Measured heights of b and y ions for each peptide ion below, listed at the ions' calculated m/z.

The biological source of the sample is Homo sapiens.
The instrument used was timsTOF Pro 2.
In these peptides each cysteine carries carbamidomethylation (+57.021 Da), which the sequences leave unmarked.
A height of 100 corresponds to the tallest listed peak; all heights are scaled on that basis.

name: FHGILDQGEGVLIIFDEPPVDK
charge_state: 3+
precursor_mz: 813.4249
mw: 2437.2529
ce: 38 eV
ions:
  262.140: 60  # y2
  342.156: 43  # b3
  361.208: 36  # y3
  455.240: 44  # b4
  458.261: 68  # y4
  473.729: 60  # y8^2
  499.241: 61  # b9^2
  527.751: 88  # b10^2
  555.314: 69  # y5
  577.285: 84  # b11^2
  586.814: 97  # y10^2
  633.828: 26  # b12^2
  683.351: 39  # b6
  684.356: 45  # y6
  690.370: 52  # b13^2
  799.383: 100  # y7
  811.410: 30  # b7
  814.432: 38  # y15^2
  868.431: 27  # b8
  942.481: 23  # b17^2
  946.452: 28  # y8
  997.474: 29  # b9
  1054.495: 42  # b10
  1059.536: 91  # y9
  1077.570: 70  # y20^2
  1153.564: 32  # b11
  1172.620: 38  # y10
  1266.648: 31  # b12
  1285.704: 29  # y11
  1379.732: 76  # b13
  1384.772: 36  # y12
  1441.794: 62  # y13
  1492.816: 12  # b14

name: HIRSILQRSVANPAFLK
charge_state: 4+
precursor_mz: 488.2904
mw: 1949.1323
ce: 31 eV
ions:
  260.197: 15  # y2
  360.729: 25  # b6^2
  407.265: 24  # y3
  478.302: 16  # y4
  494.283: 5  # b4
  546.325: 28  # b9^2
  575.355: 27  # y5
  595.859: 18  # b10^2
  631.378: 15  # b11^2
  688.399: 100  # b12^2
  689.398: 23  # y6
  720.452: 14  # b6
  772.444: 38  # b14^2
  772.451: 3  # y14^2
  845.979: 9  # b15^2
  848.510: 19  # b7

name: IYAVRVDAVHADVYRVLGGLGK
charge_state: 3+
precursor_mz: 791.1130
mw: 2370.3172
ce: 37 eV
ions:
  374.240: 63  # y4
  431.261: 73  # y5
  531.327: 61  # y10^2
  562.814: 91  # b10^2
  692.888: 77  # y13^2
  705.380: 83  # b13^2
  742.423: 85  # y14^2
  817.457: 46  # b7
  864.963: 63  # b15^2
  888.494: 22  # b8
  962.578: 54  # y9
  971.039: 68  # b17^2
  987.562: 70  # b9
  1113.113: 100  # b21^2
  1310.685: 37  # b12

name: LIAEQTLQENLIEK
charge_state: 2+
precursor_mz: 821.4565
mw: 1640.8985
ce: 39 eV
ions:
  227.175: 79  # b2
  389.239: 92  # y3
  427.255: 64  # b4
  555.314: 69  # b5
  616.366: 40  # y5
  656.361: 7  # b6
  745.409: 34  # y6
  769.445: 21  # b7
  873.468: 53  # y7
  986.552: 73  # y8
  1087.599: 100  # y9
  1140.589: 27  # b10
  1215.658: 66  # y10
  1344.701: 80  # y11
  1415.738: 35  # y12

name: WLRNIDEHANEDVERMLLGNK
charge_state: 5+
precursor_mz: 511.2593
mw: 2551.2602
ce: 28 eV
ions:
  261.156: 85  # y2
  318.177: 67  # y3
  431.261: 48  # y4
  456.272: 51  # b3
  480.768: 58  # y8^2
  530.303: 54  # y9^2
  532.767: 100  # b8^2
  570.315: 54  # b4
  587.816: 11  # y10^2
  625.307: 88  # b10^2
  652.337: 80  # y11^2
  683.399: 56  # b5
  709.359: 79  # y12^2
  744.877: 81  # y13^2
  747.342: 37  # b12^2
  796.876: 64  # b13^2
  798.426: 46  # b6
  813.407: 53  # y14^2
  927.468: 36  # b7
  939.448: 19  # b15^2

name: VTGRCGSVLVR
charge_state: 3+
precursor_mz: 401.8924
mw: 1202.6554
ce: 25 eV
ions:
  387.271: 69  # y3
  486.340: 90  # y4
  502.277: 98  # y9^2
  552.801: 100  # y10^2
  573.372: 33  # y5
  574.277: 26  # b5
  630.393: 41  # y6
  718.330: 50  # b7
  790.424: 47  # y7

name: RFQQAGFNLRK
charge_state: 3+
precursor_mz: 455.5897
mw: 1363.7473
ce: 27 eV
ions:
  303.214: 40  # y2
  304.177: 36  # b2
  339.208: 42  # y5^2
  367.719: 6  # y6^2
  416.298: 31  # y3
  432.235: 43  # b3
  530.341: 29  # y4
  560.294: 100  # b4
  609.828: 39  # b10^2
  631.331: 11  # b5
  677.409: 29  # y5
  688.353: 41  # b6
  734.431: 56  # y6
  805.468: 24  # y7
  835.421: 12  # b7

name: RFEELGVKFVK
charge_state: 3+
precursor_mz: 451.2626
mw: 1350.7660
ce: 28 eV
ions:
  339.221: 83  # y6^2
  393.250: 65  # y3
  433.219: 57  # b3
  521.345: 49  # y4
  553.803: 61  # b9^2
  562.262: 77  # b4
  620.413: 42  # y5
  677.434: 55  # y6
  831.436: 100  # b7
  959.531: 55  # b8

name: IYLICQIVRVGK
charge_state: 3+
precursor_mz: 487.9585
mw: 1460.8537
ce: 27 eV
ions:
  277.155: 58  # b2
  390.239: 37  # b3
  459.304: 53  # y4
  480.276: 53  # y8^2
  536.818: 46  # y9^2
  558.372: 46  # y5
  593.360: 44  # y10^2
  671.456: 24  # y6
  674.892: 100  # y11^2
  799.515: 22  # y7
  959.545: 100  # y8
  1072.630: 35  # y9

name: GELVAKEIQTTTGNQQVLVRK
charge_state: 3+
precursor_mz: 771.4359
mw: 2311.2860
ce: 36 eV
ions:
  300.155: 60  # b3
  303.214: 31  # y2
  371.750: 45  # y6^2
  399.224: 50  # b4
  402.282: 96  # y3
  435.780: 50  # y7^2
  470.261: 48  # b5
  484.774: 15  # b9^2
  492.801: 53  # y8^2
  515.366: 58  # y4
  521.312: 6  # y9^2
  535.298: 49  # b10^2
  571.836: 64  # y10^2
  585.822: 56  # b11^2
  598.356: 33  # b6
  614.435: 52  # y5
  622.359: 53  # y11^2
  664.856: 72  # b13^2
  672.883: 39  # y12^2
  727.398: 51  # b7
  736.913: 48  # y13^2
  742.493: 36  # y6
  785.907: 24  # b15^2
  793.455: 65  # y14^2
  840.483: 66  # b8
  857.976: 100  # y15^2
  870.552: 36  # y7
  899.471: 32  # b17^2
  922.023: 53  # y16^2
  956.013: 58  # b18^2
  957.542: 42  # y17^2
  968.541: 42  # b9
  984.595: 25  # y8
  1007.076: 49  # y18^2
  1041.616: 20  # y9
  1063.618: 15  # y19^2
  1069.589: 20  # b10
  1083.598: 31  # b20^2
  1142.664: 11  # y10
  1170.636: 26  # b11
  1271.684: 33  # b12
  1344.759: 20  # y12
  1442.749: 44  # b14
  1472.818: 12  # y13

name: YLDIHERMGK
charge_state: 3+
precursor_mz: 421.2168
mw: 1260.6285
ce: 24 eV
ions:
  246.142: 92  # y4^2
  379.192: 100  # y6^2
  435.734: 90  # y7^2
  491.276: 92  # y4
  493.248: 100  # y8^2
  549.790: 80  # y9^2
  620.318: 40  # y5
  757.377: 8  # y6
  985.488: 62  # y8

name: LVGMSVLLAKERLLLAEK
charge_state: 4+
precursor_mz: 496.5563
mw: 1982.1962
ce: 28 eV
ions:
  488.254: 40  # b5
  585.864: 100  # y10^2
  698.948: 64  # y12^2
  791.998: 39  # y14^2
  842.546: 45  # y7
  857.518: 4  # y15^2
  971.588: 29  # y8
  1170.720: 29  # y10